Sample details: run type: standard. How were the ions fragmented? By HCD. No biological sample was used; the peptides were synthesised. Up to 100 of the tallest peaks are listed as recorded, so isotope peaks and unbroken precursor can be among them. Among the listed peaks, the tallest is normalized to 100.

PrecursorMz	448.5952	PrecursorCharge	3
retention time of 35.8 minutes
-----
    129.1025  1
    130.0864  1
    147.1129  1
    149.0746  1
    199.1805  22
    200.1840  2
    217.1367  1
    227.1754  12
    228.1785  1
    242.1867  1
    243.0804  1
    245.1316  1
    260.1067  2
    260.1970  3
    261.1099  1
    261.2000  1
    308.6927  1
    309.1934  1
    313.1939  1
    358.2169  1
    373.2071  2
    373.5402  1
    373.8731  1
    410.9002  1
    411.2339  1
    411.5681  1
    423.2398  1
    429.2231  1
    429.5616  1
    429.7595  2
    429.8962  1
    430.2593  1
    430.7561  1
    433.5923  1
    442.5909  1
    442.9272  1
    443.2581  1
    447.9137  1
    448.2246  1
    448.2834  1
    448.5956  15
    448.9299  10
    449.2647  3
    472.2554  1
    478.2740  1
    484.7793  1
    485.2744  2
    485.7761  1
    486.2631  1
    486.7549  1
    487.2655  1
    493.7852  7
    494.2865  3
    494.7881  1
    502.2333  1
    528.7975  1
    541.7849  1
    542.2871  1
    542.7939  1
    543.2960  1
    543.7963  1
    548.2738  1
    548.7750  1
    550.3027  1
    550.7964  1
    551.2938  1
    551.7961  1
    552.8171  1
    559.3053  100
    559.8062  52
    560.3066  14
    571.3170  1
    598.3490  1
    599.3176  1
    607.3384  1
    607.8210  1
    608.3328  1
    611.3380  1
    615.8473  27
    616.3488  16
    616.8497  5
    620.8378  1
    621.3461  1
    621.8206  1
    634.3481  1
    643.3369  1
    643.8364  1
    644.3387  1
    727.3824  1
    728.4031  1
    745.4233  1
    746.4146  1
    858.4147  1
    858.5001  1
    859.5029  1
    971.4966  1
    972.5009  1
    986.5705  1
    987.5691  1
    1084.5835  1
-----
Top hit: LLMQLEAREIK, confident, 99%
Modified residues: none
Calculated mass: 1342.7643 Da
Bonds covered: 9 of 10
Precursor neutral mass: 1342.764 Da
Residues whose order the peaks leave open: A7-R8
Fragment annotation: y1-H2O = 129.1025 | y1-NH3 = 130.0864 | y1 = 147.1129 | a2 = 199.1805 | a2+i = 200.1840 | int LM-CO = 217.1367 | b2 = 227.1754 | b2+i = 228.1785 | y2-H2O = 242.1867 | int LM = 245.1316 | int MQ = 260.1067 | y2 = 260.1970 | int MQ+i = 261.1099 | y2+i = 261.2000 | y5^2 = 308.6927 | y5^2+i = 309.1934 | b3 = 358.2169 | y9^3 = 373.2071 | y9^3+i = 373.5402 | y9^3+2i = 373.8731 | y10^3 = 410.9002 | y10^3+i = 411.2339 | y10^3+2i = 411.5681 | y7^2 = 429.7595 | y7^2+i = 430.2593 | p-H2O^3 = 442.5909 | p-H2O^3+i = 442.9272 | p-H2O^3+2i = 443.2581 | p^3 = 448.5956 | p^3+i = 448.9299 | p^3+2i = 449.2647 | b8^2 = 478.2740 | y8-H2O^2 = 484.7793 | y8-NH3^2 = 485.2744 | y8-NH3^2+i = 485.7761 | y8^2 = 493.7852 | y8^2+i = 494.2865 | y8^2+2i = 494.7881 | int MQLE = 502.2333 | y9-H2O^2 = 550.3027 | y9-NH3^2 = 550.7964 | y9-NH3^2+i = 551.2938 | y9-NH3^2+2i = 551.7961 | y9^2 = 559.3053 | y9^2+i = 559.8062 | y9^2+2i = 560.3066 | y10-NH3^2 = 607.3384 | y10^2 = 615.8473 | y10^2+i = 616.3488 | y10^2+2i = 616.8497 | b6 = 728.4031 | y6 = 745.4233 | y7 = 858.5001 | y7+i = 859.5029 | y8 = 986.5705 | y8+i = 987.5691 | b9 = 1084.5835